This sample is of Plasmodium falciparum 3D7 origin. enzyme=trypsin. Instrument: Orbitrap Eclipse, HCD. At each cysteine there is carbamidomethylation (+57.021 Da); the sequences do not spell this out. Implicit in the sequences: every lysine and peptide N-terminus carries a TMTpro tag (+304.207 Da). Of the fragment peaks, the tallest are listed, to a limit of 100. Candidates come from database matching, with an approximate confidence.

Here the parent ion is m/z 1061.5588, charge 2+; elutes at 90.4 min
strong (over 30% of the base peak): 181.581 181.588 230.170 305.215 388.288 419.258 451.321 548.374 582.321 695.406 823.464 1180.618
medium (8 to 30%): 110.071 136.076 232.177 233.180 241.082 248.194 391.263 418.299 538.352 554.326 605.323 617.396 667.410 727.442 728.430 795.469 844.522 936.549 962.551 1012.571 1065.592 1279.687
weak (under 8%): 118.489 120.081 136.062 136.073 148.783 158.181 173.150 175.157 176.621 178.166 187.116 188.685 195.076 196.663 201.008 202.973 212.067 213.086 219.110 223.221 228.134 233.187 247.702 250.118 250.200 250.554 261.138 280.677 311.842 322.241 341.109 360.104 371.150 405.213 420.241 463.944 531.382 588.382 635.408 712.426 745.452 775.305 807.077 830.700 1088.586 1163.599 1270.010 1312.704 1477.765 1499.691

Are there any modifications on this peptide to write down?
Modified: yes (phosphorylation on S10).

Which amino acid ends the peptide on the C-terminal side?
Lysine [K].

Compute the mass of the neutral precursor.
Neutral mass = 2 × (m/z − 1.00728) = 2121.103 Da.

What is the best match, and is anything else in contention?
1) NYIQIEDVQS[+79.9663]PK (99%)

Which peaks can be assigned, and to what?
548.37 = y2 | 582.32 = b2 | 419.26 = b1 | 695.41 = b3 | 451.32 = y1 | 305.22 = intact tag | 823.46 = b4 | 1180.62 = b7 | 554.33 = a2 | 136.08 = imm. Y | 617.40 = y3-H3PO4 | 936.55 = b5 | 1279.69 = b8 | 1065.59 = b6 | 667.41 = a3 | 844.52 = y5-H3PO4 | 1012.57 = p-H3PO4^2+ | 391.26 = a1 | 795.47 = a4 | 1088.59 = y7-H3PO4 | 745.45 = y4-H3PO4 | 1163.60 = b7-NH3 | 405.21 = internal-YIQ | 228.13 = internal-VQ

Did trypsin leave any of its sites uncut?
None present.

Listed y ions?
y1 and y2.

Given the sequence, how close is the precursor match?
Calculated m/z 1061.5575 implies an error of +1.2 ppm.

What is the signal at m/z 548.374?
Peak m/z 548.374 -> y2: the last 2 residues (PK), charge 1+.